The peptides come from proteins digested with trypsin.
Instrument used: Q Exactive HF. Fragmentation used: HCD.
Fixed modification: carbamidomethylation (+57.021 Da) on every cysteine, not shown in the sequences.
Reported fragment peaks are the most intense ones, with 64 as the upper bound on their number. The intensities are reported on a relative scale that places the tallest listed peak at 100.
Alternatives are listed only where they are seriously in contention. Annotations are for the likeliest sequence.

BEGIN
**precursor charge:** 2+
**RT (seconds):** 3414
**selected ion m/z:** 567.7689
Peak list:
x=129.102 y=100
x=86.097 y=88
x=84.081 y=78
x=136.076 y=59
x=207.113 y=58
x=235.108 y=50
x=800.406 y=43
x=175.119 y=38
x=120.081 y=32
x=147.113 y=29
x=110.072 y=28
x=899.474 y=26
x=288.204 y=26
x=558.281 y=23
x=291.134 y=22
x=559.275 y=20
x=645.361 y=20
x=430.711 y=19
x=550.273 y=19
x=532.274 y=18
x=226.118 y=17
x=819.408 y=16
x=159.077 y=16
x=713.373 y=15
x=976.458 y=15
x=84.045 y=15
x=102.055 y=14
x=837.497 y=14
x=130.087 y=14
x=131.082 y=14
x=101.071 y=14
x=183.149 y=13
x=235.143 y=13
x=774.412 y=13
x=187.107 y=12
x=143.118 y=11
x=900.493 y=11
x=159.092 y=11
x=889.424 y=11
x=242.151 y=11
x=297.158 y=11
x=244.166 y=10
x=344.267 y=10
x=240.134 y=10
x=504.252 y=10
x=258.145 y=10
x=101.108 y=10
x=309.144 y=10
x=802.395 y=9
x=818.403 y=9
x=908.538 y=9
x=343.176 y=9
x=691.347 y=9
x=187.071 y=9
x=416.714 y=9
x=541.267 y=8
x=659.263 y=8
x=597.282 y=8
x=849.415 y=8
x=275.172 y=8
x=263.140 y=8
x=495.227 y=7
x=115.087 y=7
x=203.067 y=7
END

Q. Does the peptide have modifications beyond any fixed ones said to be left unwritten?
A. No, there is none to report.

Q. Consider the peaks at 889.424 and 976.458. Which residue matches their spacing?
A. A gap of 87.034 fits serine (S), residue mass 87.032.

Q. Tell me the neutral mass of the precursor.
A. (m/z − 1.00728) × 2 = 1133.523 Da.

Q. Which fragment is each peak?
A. 175.119 -> y1 +R | 288.204 -> y2 +L | 532.274 -> y4 +ED | 645.361 -> y5 +L | 889.424 -> y7 +DE | 976.458 -> y8 +S | 159.077 -> b2 +GT | 131.082 -> a2 | 84.045 -> imm E-H2O | 86.097 -> imm L/I | 102.055 -> imm E

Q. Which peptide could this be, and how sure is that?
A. GTSDELEDLR
Probability: 0.99

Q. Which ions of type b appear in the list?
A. b2.